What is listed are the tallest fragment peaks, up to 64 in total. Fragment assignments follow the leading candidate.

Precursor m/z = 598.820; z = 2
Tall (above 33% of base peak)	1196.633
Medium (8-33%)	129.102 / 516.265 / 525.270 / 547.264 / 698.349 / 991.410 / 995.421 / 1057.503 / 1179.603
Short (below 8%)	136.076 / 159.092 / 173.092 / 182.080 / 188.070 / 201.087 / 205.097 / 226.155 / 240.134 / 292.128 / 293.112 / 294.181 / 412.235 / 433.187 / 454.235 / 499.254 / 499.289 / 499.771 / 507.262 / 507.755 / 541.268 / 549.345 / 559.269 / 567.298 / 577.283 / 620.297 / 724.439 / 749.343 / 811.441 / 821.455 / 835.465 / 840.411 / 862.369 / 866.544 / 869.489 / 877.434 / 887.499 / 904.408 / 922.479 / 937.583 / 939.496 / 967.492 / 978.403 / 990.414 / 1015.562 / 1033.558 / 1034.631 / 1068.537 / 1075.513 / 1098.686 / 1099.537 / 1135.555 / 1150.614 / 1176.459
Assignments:
y1 +Y: 182.08
y5: 698.35
y6 +L: 811.44
y7 +Q: 939.50
y8 +E: 1068.54
b4: 499.29
b6 +PK: 724.44
b7 +Y: 887.50
b8 +Q: 1015.56
y2-H2O: 292.13
y2-NH3: 293.11
y7-NH3: 922.48
b2-H2O: 240.13
b7-H2O: 869.49
b8-NH3++: 499.77
precursor: 1196.63
immonium Y: 136.08
Match: KEQLPKYQY
Estimated confidence: almost certain
Other contenders: -
Modifications: none
Explained intensity: 41%
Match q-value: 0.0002
From protein: Folliculin-interacting protein 2 (FNIP2, Q9P278)
Precursor neutral mass: 1195.625 Da

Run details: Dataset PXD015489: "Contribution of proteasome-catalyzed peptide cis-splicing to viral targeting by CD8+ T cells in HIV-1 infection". Organism: Homo sapiens. Prep note: protease digestion skipped. Instrument | Orbitrap Fusion Lumos.